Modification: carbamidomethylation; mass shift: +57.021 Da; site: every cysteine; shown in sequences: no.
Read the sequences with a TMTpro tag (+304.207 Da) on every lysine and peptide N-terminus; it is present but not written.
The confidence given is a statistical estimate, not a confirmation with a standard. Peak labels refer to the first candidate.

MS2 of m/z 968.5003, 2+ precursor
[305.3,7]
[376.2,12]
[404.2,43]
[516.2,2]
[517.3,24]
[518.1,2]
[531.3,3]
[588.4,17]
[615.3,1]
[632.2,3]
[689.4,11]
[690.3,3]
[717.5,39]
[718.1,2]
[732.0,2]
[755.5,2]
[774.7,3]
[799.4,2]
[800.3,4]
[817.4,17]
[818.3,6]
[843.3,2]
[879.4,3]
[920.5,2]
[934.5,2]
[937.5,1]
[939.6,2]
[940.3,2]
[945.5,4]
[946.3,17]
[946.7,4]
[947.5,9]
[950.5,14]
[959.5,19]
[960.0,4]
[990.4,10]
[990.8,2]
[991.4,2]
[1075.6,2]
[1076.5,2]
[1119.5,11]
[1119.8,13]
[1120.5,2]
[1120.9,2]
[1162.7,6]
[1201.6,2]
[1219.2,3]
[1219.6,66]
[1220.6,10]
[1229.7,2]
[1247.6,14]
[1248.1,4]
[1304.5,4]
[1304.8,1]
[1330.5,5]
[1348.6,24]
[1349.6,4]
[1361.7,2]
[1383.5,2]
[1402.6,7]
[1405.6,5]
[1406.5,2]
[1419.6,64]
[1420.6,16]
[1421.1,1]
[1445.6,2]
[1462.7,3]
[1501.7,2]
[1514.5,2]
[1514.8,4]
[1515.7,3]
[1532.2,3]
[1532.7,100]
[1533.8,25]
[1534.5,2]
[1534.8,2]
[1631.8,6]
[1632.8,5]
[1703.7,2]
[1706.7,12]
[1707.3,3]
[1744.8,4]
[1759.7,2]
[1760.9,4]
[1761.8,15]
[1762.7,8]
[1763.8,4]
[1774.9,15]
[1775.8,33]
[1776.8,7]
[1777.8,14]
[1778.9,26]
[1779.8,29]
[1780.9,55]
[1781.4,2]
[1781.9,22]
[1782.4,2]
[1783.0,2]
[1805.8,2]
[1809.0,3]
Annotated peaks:
531.3 y(5)
632.2 y(6)
817.4 y(8)
946.3 y(9)
1162.7 y(11)
1219.6 y(12)
1348.6 y(13)
1419.6 y(14)
1532.7 y(15)
404.2 b(1)
517.3 b(2)
588.4 b(3)
717.5 b(4)
990.4 b(7)
1119.5 b(8)
1247.6 b(9)
1304.5 b(10)
1405.6 b(11)
1462.7 b(12)
1632.8 b(14)
1761.8 b(15)
799.4 y(8)-H2O
1201.6 y(12)-H2O
1330.5 y(13)-H2O
1402.6 y(14)-NH3
1514.8 y(15)-H2O
1744.8 b(15)-NH3
376.2 a(1)
689.4 y(7) or a(4)
959.5 prec-H2O(2+)
518.1 b(2) 13C
818.3 y(8) 13C
1220.6 y(12) 13C
1349.6 y(13) 13C
1406.5 b(11) 13C
1420.6 y(14) 13C
1533.8 y(15) 13C
1762.7 b(15) 13C
Ranking: {"VIAEGSEEQGTGGLER": 0.99}
Elemental formula: C74[13C]7H135N21[15N]2O31; Calculated monoisotopic mass: 1934.9870 Da; Precursor error: -0.5 ppm; Intensity explained: 63%; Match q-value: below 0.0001; Stretches of unproven order: S6-E7, G13-L14

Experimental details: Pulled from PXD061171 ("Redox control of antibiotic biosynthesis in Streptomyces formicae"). The sample was obtained from Streptomyces formicae. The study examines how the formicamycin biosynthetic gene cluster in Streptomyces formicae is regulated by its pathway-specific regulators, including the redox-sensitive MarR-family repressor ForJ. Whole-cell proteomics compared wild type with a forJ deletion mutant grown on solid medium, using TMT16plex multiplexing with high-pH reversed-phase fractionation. Sample conditions: material: whole-cell biomass; medium: SFM agar; time: 5 days growth. The proteins had been digested by trypsin. The measurements used Orbitrap Eclipse as the mass spectrometer and CID for fragmentation. The fragment scans are low resolution (about ±0.5 m/z).